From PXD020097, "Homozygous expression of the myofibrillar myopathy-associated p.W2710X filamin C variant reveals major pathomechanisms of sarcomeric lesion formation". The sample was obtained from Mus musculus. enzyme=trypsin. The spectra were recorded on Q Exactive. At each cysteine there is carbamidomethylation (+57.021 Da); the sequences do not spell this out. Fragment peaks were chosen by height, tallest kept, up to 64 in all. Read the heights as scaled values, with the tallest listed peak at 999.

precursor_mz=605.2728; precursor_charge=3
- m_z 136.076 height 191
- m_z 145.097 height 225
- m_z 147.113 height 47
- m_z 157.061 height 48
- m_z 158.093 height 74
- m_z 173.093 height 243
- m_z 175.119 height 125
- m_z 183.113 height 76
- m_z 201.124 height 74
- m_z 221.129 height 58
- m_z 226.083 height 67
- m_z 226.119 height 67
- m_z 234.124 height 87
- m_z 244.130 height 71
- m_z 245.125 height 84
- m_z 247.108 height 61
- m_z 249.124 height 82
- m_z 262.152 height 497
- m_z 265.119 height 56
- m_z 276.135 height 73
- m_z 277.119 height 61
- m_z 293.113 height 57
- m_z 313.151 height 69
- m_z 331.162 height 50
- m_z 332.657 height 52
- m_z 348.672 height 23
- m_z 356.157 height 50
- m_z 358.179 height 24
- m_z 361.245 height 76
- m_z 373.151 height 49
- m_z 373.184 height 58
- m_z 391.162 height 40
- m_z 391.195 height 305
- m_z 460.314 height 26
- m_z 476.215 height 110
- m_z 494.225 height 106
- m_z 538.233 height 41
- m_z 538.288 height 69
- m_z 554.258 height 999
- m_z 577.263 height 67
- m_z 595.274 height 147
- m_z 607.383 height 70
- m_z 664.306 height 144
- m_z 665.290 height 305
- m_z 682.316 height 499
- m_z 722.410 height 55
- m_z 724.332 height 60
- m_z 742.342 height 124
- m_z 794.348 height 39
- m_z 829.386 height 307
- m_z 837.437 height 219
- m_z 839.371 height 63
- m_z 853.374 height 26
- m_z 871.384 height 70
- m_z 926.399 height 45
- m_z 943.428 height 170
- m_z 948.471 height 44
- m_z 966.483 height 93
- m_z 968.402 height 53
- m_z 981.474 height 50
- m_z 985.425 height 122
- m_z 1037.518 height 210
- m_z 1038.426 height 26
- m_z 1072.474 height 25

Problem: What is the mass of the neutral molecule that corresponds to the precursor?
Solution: Using (m/z − 1.00728) × 3, the mass is 1812.797 Da.

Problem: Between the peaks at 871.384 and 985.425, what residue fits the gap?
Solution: The observed gap, 114.041, agrees with the residue mass of asparagine (N), 114.043.

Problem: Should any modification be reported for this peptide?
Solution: No reportable modification.

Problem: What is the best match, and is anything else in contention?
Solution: SDKYTFENFQYESR
Estimated probability: 0.99

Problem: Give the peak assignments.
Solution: imm(Y) 136.076 | y1-NH3 158.093 | y1 175.119 | internal-TF-CO 221.129 | internal-DK 244.130 | y2-NH3 245.125 | internal-YT-H2O 247.108 | internal-TF 249.124 | y2 262.152 | internal-YT 265.119 | internal-FQ 276.135 | internal-FE 277.119 | internal-YE 293.113 | b3-H2O 313.151 | b3 331.162 | y5-H2O^2 332.657 | internal-FEN-H2O 373.151 | y3-H2O 373.184 | internal-FEN 391.162 | y3 391.195 | b4-H2O 476.215 | b4 494.225 | internal-FENF 538.233 | y4 554.258 | b5-H2O 577.263 | b5 595.274 | y5-H2O 664.306 | y5-NH3 665.290 | y5 682.316 | b6-H2O 724.332 | b6 742.342 | y6 829.386 | b7-H2O 853.374 | b7 871.384 | y7-NH3 926.399 | y7 943.428 | b8-NH3 968.402 | b8 985.425 | y8 1072.474

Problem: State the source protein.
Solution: Myozenin-2 (Myoz2, Q9JJW5), residues 65 to 78.